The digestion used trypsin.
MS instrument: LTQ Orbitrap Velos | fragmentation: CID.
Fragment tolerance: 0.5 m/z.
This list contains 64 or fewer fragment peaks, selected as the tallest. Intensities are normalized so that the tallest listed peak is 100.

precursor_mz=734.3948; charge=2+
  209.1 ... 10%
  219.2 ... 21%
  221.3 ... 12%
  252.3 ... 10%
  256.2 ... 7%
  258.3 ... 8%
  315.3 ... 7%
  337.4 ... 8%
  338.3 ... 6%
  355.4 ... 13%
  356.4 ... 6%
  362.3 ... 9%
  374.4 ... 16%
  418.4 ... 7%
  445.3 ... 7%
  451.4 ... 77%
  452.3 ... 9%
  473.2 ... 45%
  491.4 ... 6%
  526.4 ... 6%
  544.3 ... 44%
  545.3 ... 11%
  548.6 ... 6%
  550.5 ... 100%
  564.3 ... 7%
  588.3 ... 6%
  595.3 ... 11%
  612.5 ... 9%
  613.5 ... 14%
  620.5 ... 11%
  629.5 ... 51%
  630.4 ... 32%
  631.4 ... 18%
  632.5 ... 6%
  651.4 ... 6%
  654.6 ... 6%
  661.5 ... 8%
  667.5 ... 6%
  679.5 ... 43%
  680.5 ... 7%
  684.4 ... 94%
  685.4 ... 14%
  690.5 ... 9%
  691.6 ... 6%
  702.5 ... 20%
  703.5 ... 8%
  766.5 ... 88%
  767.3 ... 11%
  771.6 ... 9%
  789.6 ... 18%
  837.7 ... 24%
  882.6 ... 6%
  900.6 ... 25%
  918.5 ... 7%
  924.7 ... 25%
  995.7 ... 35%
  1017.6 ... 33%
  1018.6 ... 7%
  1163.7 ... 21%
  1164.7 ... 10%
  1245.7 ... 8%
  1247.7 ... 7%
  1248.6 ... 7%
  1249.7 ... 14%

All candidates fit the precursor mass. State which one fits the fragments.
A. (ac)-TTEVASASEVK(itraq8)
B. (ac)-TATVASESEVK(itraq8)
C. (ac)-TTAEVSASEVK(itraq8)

Best fit: A
How many b and y ions match? 16 for A, 9 for B and 14 for C.

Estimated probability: 99%
Peaks accounted for: y2+ at 550.5; b7-H2O+ at 684.4; y4+ at 766.5; y1+ at 451.4; b4+ at 473.2; b5+ at 544.3; y3+ at 679.5; y7+ at 995.7; b10+ at 1017.6; b9-H2O+ at 900.6; y6+ at 924.7; y5+ at 837.7; b7+ at 702.5; b8+ at 789.6; b3+ at 374.4; b6-H2O+ at 613.5; b7-H2O+ isotope at 685.4; b5+ isotope at 545.3; b8-H2O+ at 771.6; y9++ at 612.5; y1+ isotope at 452.3; y3-H2O+ at 661.5; b7+ isotope at 703.5; b9+ at 918.5; y3+ isotope at 680.5; b10+ isotope at 1018.6; a4+ at 445.3; b5-H2O+ at 526.4